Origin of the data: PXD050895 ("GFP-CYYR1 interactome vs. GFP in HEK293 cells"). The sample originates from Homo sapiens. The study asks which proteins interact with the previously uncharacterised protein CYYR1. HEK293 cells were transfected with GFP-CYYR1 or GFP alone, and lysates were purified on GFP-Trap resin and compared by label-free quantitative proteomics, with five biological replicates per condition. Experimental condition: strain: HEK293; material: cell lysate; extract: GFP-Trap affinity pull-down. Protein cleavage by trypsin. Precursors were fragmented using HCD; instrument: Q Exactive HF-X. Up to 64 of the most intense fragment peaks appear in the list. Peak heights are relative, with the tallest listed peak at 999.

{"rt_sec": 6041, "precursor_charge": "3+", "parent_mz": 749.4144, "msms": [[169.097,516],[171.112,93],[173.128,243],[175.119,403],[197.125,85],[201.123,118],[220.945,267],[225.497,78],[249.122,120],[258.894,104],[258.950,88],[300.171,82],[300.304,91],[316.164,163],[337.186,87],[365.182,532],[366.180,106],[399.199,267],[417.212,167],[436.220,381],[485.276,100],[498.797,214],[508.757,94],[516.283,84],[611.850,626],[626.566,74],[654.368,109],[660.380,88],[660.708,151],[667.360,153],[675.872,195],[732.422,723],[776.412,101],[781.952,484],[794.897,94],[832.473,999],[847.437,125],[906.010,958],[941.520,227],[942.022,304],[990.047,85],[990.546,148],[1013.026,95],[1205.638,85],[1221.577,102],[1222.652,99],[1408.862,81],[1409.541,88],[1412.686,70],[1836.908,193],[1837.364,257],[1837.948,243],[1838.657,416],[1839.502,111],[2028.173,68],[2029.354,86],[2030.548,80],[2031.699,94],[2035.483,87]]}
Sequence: [-17.0265]-QGVPAFTVLQPEGPLAVLRDR
Estimated probability: 0.99
Mods: cyclisation to pyroglutamate on the N-terminus
Theoretical neutral mass: 2245.2219 Da
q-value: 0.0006
Stretches of unproven order: Q1-V3, P11-E12, G13-D20
Ions assigned: {"832.473": "y15^2", "906.010": "y16^2", "732.422": "y13^2", "611.850": "y11^2", "365.182": "b4", "169.097": "int(PA)", "781.952": "y14^2", "175.119": "y1", "436.220": "b5", "942.022": "y17^2 isotope", "173.128": "int(TV-CO)", "941.520": "y17^2", "498.797": "y9^2", "675.872": "y12^2", "417.212": "int(PAFT)", "316.164": "int(PAF)", "667.360": "y12-NH3^2", "990.546": "y18^2 isotope", "249.122": "int(FT)", "201.123": "int(TV)", "171.112": "int(AV)", "337.186": "a4", "990.047": "y18^2", "516.283": "int(PAFTV)"}